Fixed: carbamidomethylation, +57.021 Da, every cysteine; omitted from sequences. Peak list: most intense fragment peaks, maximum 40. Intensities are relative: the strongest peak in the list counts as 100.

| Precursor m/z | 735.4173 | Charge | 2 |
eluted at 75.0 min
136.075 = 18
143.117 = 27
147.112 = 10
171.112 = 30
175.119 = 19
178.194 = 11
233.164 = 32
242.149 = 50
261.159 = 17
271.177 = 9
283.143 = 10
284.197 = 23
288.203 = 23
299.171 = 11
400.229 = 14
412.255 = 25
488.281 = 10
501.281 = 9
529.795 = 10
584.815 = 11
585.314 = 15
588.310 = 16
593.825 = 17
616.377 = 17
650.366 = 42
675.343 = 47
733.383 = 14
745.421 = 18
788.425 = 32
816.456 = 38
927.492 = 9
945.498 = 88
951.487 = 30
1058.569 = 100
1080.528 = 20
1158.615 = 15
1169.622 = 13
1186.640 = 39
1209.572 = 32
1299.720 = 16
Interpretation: AVLQIEAEKAELR - 0.99
Mods: none; Chemical formula: C64H112N18O21; Theoretical neutral mass: 1468.8249 Da; Precursor mass error: -3.3 ppm; Bond coverage: 10 of 12; Organism: Homo sapiens; Cleavage: one end was not made by the enzyme
Peak identities: a2 = 143.117 | b2 = 171.112 | y1 = 175.119 | int LQ = 242.149 | y2-NH3 = 271.177 | b3 = 284.197 | y2 = 288.203 | b4 = 412.255 | y4 = 488.281 | y9 2+ = 529.795 | y10-H2O 2+ = 584.815 | y10-NH3 2+ = 585.314 | y10 2+ = 593.825 | y5 = 616.377 | y11 2+ = 650.366 | y6 = 745.421 | y7 = 816.456 | y8-H2O = 927.492 | y8 = 945.498 | y10-NH3 = 1169.622 | y10 = 1186.640 | y11 = 1299.720

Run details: The biological source of the sample is Homo sapiens. Conditions of this sample: material: retinal pigment epithelium, organelle-enriched fraction; clinical group: no AMD (Minnesota Grading System stage 1). Enzymatic digestion was performed using trypsin. The instrument was Orbitrap Fusion Lumos.